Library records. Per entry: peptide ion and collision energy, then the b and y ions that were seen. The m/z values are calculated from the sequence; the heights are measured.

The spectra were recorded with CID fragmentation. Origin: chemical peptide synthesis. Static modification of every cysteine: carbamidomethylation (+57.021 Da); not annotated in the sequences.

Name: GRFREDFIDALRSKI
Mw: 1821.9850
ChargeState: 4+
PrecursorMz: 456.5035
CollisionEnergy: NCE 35
mzs: [132.102,173.105,174.118,181.103,206.143,214.130,216.119,252.169,254.461,259.153,260.197,268.164,303.484,308.711,323.675,341.179,344.229,347.229,381.188,393.224,401.743,403.200,436.238,440.895,454.722,492.928,503.330,511.264,517.299,521.939,531.819,537.295,564.637,568.778,589.328,589.332,604.296,616.414,646.342,653.854,660.838,687.451,761.369,782.405,802.478,805.438,883.489,908.437,915.562,1021.521,1136.548,1177.658,1320.670]
intensities: [0.01,0.03,0.01,0.01,0.01,0.01,0.01,0.01,0.01,0.02,0.01,0.02,0.01,0.01,0.04,0.02,0.67,0.01,0.94,0.03,0.04,0.01,0.02,0.12,0.01,0.10,0.05,0.08,0.01,0.05,0.18,0.05,0.02,1.00,0.03,0.03,0.13,0.02,0.01,0.01,0.01,0.02,0.01,0.01,0.05,0.01,0.01,0.01,0.01,0.01,0.01,0.01,0.01]
label: ["y1","b4 3+","y3 2+","b3 2+","y5 3+","b2","b5 3+","y4 2+","b6 3+","b4 2+","y2","y7 3+","b7 3+","y5 2+","b5 2+","b8 3+","y6 2+","y3","b6 2+","y10 3+","y7 2+","b10 3+","y11 3+","b11 3+","b7 2+","b12 3+","y4","b8 2+","b4","b13 3+","y9 2+","y13 3+","b14 3+","b9 2+","y14 3+","y10 2+","b10 2+","y5","b5","y11 2+","b11 2+","y6","b6","b13 2+","y7","y13 2+","y14 2+","b7","y8","b8","b9","y10","b11"]

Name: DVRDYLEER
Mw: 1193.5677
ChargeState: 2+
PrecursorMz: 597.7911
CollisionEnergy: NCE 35
mzs: [175.119,215.103,243.619,273.648,304.162,325.151,355.179,371.204,433.204,446.214,486.231,490.743,540.278,546.288,649.294,709.352,762.378,824.378,891.421,980.480,1020.463,1079.548]
intensities: [0.02,0.01,0.01,0.01,0.19,0.01,0.01,0.02,0.01,0.01,0.05,0.03,1.00,0.01,0.01,0.08,0.02,0.04,0.20,0.01,0.05,0.01]
label: ["y1","b2","b4 2+","y4 2+","y2","b5 2+","y5 2+","b3","y3","b7 2+","b4","y7 2+","y8 2+","y4","b5","y5","b6","y6","b7","y7","b8","y8"]

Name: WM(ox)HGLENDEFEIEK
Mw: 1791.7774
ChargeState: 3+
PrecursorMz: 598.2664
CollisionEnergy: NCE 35
mzs: [195.123,264.605,276.155,321.147,333.179,334.122,385.668,389.239,442.690,455.214,471.181,500.203,512.235,518.282,528.202,564.724,576.756,638.259,641.286,661.809,665.350,702.780,730.339,759.322,770.329,794.393,803.856,823.843,884.372,909.420,999.399,1023.463,1128.442,1152.505,1275.510,1404.552]
intensities: [0.01,0.01,0.09,0.03,0.09,0.03,0.11,0.14,0.19,0.05,0.02,0.55,0.16,0.24,0.03,0.39,0.27,0.07,0.13,0.03,1.00,0.12,0.03,0.06,0.23,0.39,0.08,0.11,0.04,0.28,0.05,0.18,0.03,0.02,0.01,0.01]
label: ["y3 2+","b4 2+","y2","b5 2+","y5 2+","b2","b6 2+","y3","b7 2+","y7 2+","b3","b8 2+","y8 2+","y4","b4","b9 2+","y9 2+","b10 2+","b5","y11 2+","y5","b11 2+","y12 2+","b12 2+","b6","y6","y13 2+","b13 2+","b7","y7","b8","y8","b9","y9","b10","b11"]

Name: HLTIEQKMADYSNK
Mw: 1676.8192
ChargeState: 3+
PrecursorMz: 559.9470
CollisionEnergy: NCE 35
mzs: [233.145,251.150,256.129,261.156,348.188,349.161,352.198,361.695,414.681,425.743,465.282,478.729,491.263,511.251,526.781,542.758,584.295,594.325,607.280,626.278,663.822,665.827,697.315,709.343,714.345,722.383,766.364,770.887,828.356,850.478,956.451,981.519,1052.556,1084.509,1167.583,1213.552]
intensities: [0.01,0.34,0.01,0.04,0.04,0.05,0.05,0.07,0.07,0.03,0.08,0.12,0.19,0.63,0.08,0.52,0.60,0.36,0.03,0.18,0.11,0.04,0.38,0.05,1.00,0.28,0.14,0.49,0.51,0.11,0.06,0.01,0.01,0.02,0.01,0.01]
label: ["b4 2+","b2","y4 2+","y2","y3","y6 2+","b3","b6 2+","y7 2+","b7 2+","b4","y8 2+","b8 2+","y4","b9 2+","y9 2+","b10 2+","b5","y10 2+","y5","y11 2+","b11 2+","y6","b12 2+","y12 2+","b6","b13 2+","y13 2+","y7","b7","y8","b8","b9","y9","b10","y10"]

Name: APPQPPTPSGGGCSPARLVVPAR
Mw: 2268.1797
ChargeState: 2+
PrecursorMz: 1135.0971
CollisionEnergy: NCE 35
mzs: [343.209,394.208,442.277,491.261,541.346,588.314,613.345,654.430,670.367,689.362,698.878,742.394,786.414,790.920,808.386,864.928,873.446,881.568,914.462,930.468,938.497,963.996,978.621,1012.523,1044.511,1051.052,1065.653,1099.579,1204.542,1225.683,1282.705,1291.574,1339.726,1388.626,1396.748,1459.663,1483.780,1580.833,1615.765,1681.880,1728.849,1778.933,1827.917,1875.986,1926.985]
intensities: [0.08,0.08,0.04,0.02,0.07,0.02,0.03,0.16,0.01,0.04,0.01,0.03,0.05,0.08,0.04,0.03,0.06,0.05,0.08,0.24,0.41,0.18,0.20,0.09,0.07,1.00,0.03,0.34,0.05,0.01,0.01,0.05,0.01,0.05,0.01,0.05,0.05,0.06,0.06,0.03,0.04,0.01,0.03,0.06,0.09]
label: ["y3","b4","y4","b5","y5","b6","y11 2+","y6","y13 2+","b7","y14 2+","y15 2+","b8","y16 2+","b17 2+","b18 2+","b9","y8","b19 2+","b10","y19 2+","b20 2+","y9","b21 2+","b12","y21 2+","y10","y22 2+","b13","y11","y12","b14","y13","b15","y14","b16","y15","y16","b17","y17","b18","y18","b19","y19","b20"]

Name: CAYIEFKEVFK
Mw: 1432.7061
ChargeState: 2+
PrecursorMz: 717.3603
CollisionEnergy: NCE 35
mzs: [232.075,294.181,325.697,393.250,395.138,399.231,463.753,508.222,520.295,521.239,522.292,570.773,601.826,637.265,637.345,644.308,650.387,784.333,797.456,912.428,926.498,1039.582,1041.471,1140.539,1202.646,1273.683,1287.608]
intensities: [0.13,0.15,0.01,0.11,0.95,0.01,0.03,0.08,0.03,0.04,0.21,0.01,0.53,0.15,0.15,0.02,0.18,0.09,0.54,0.03,1.00,0.67,0.16,0.23,0.47,0.02,0.14]
label: ["b2","y2","y5 2+","y3","b3","y6 2+","y7 2+","b4","y8 2+","b8 2+","y4","b9 2+","y9 2+","b5","y10 2+","b10 2+","y5","b6","y6","b7","y7","y8","b8","b9","y9","y10","b10"]

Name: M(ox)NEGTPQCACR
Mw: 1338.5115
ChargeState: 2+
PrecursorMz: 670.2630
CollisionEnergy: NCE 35
mzs: [262.086,335.150,347.642,391.128,396.168,406.187,448.150,475.203,539.724,549.197,566.217,694.276,774.309,791.329,892.376,934.339,949.398,1005.376,1078.440,1165.407,1192.483]
intensities: [0.08,0.05,0.01,0.13,0.05,0.04,0.04,0.01,0.02,0.28,0.15,0.03,0.04,1.00,0.07,0.01,0.28,0.03,0.10,0.03,0.01]
label: ["b2","y2","y5 2+","b3","y6 2+","y3","b4","y8 2+","y9 2+","b5","y4","y5","b7","y6","y7","b8","y8","b9","y9","b10","y10"]

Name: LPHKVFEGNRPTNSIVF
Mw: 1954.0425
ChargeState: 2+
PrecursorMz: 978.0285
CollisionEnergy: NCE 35
mzs: [348.203,378.239,465.271,467.261,476.298,524.283,575.366,579.314,589.825,617.315,638.352,680.361,688.875,690.849,722.435,745.897,777.414,789.413,804.431,845.955,851.477,872.960,895.489,908.499,921.487,933.515,1022.542,1047.558,1104.580,1178.643,1233.622,1275.696,1376.743,1380.691,1479.759,1490.786,1577.818,1607.854,1690.902,1744.913]
intensities: [0.02,0.01,0.01,0.01,0.01,0.01,0.02,0.01,0.01,0.01,0.01,0.01,0.01,0.01,0.04,0.03,0.04,0.05,0.06,0.24,0.08,1.00,0.56,0.01,0.06,0.03,0.01,0.02,0.15,0.07,0.06,0.01,0.01,0.16,0.14,0.01,0.01,0.07,0.01,0.01]
label: ["b3","y3","y4","y8 2+","b4","y9 2+","b5","y5","b10 2+","y11 2+","b11 2+","y6","b12 2+","y12 2+","b6","b13 2+","y7","b14 2+","y14 2+","b15 2+","b7","y15 2+","b16 2+","b8","y16 2+","y8","b9","y9","y10","b10","y11","b11","b12","y12","y13","b13","b14","y14","b15","y15"]

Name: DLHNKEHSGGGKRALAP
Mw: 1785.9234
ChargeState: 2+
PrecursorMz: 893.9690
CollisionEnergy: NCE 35
mzs: [366.177,480.220,481.228,527.330,590.315,608.315,655.425,711.384,712.446,737.358,769.468,779.914,800.919,826.489,836.437,836.456,874.417,913.521,961.449,1018.470,1050.580,1075.492,1132.513,1179.623,1260.608,1307.718,1421.761]
intensities: [0.01,0.05,0.01,0.03,0.01,0.03,0.01,0.06,0.02,0.08,0.06,0.10,0.11,0.06,1.00,1.00,0.04,0.05,0.02,0.01,0.18,0.02,0.01,0.14,0.02,0.06,0.03]
label: ["b3","b4","b8 2+","y5","y12 2+","b5","y6","y14 2+","y7","b6","y8","y15 2+","b15 2+","y9","b16 2+","y16 2+","b7","y10","b8","b9","y11","b10","b11","y12","b12","y13","y14"]

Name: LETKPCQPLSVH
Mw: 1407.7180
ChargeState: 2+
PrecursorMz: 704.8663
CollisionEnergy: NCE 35
mzs: [243.134,255.145,340.690,342.177,344.182,365.184,429.213,455.261,469.232,472.277,533.279,534.281,552.314,569.329,577.797,583.803,627.332,648.324,680.373,729.360,840.403,857.419,937.456,954.471,1065.551,1067.555,1154.587,1166.599,1253.656]
intensities: [0.04,0.04,0.01,0.07,0.04,0.01,0.02,0.03,0.06,0.03,0.11,0.01,0.21,0.02,0.01,0.51,0.01,0.03,0.03,0.02,0.04,0.15,1.00,0.01,0.02,0.10,0.07,0.04,0.30]
label: ["b2","y2","y6 2+","y3","b3","b6 2+","b7 2+","y4","y8 2+","b4","y9 2+","b9 2+","y5","b5","b10 2+","y10 2+","b11 2+","y11 2+","y6","b6","y7","b7","y8","b8","y9","b9","b10","y10","b11"]